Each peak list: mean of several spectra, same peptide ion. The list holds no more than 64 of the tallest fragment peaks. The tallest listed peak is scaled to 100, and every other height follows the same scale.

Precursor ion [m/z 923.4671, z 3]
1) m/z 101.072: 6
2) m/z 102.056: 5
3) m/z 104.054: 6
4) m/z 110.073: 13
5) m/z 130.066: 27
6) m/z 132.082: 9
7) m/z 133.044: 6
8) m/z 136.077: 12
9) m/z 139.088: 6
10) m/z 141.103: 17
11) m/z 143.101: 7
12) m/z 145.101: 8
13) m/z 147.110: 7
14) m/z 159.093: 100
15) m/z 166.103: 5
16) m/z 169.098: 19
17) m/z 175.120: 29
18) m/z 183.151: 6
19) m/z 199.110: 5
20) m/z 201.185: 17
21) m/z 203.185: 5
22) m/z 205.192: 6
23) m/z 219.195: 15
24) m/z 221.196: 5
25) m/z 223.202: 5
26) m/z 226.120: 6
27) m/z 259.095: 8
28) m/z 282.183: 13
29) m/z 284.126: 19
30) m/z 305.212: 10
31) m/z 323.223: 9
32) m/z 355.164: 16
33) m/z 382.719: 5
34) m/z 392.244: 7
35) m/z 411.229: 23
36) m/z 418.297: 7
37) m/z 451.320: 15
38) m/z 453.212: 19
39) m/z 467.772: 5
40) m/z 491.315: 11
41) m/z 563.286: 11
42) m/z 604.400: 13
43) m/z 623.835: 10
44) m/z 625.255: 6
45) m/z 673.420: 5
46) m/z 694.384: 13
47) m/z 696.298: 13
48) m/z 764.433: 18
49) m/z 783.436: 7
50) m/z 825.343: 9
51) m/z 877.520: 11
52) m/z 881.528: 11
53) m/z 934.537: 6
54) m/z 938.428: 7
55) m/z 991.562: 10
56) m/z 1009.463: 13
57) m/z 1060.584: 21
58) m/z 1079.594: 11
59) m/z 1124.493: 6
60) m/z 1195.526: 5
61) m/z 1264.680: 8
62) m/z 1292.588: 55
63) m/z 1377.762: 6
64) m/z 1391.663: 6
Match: [iTRAQ8plex]-SVLC[Carbamidomethyl]IGGSWLVPADALEAGDYDR (prob. 99%)
Modifications: an iTRAQ 8-plex tag on the N-terminus and carbamidomethylation on C4; Theoretical neutral mass: 2767.3794 Da; Bond coverage: 19 of 22; From protein: KHG/KDPG aldolase (eda, P0A955); Location: 177-199; Taxon: Escherichia coli; Residues the ladder does not order: S8-W9, G19-D20, Y21-D22
Peak annotations: 102.056 = imm(E), 133.044 = imm(C(cam)), 136.077 = imm(Y), 141.103 = internal PA-CO, 159.093 = imm(W), 169.098 = internal PA, 175.120 = y1, 284.126 = internal PAD, 305.212 = intact tag, 355.164 = internal PADA, 392.244 = b1, 453.212 = y3, 491.315 = b2, 604.400 = b3, 625.255 = y5, 696.298 = y6, 764.433 = b4, 825.343 = y7, 877.520 = b5, 934.537 = b6, 938.428 = y8, 991.562 = b7, 1009.463 = y9, 1060.584 = b8-H2O, 1124.493 = y10, 1195.526 = y11, 1264.680 = b9, 1292.588 = y12, 1377.762 = b10, 1391.663 = y13

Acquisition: The sample originates from Escherichia coli. Fragmentation | HCD.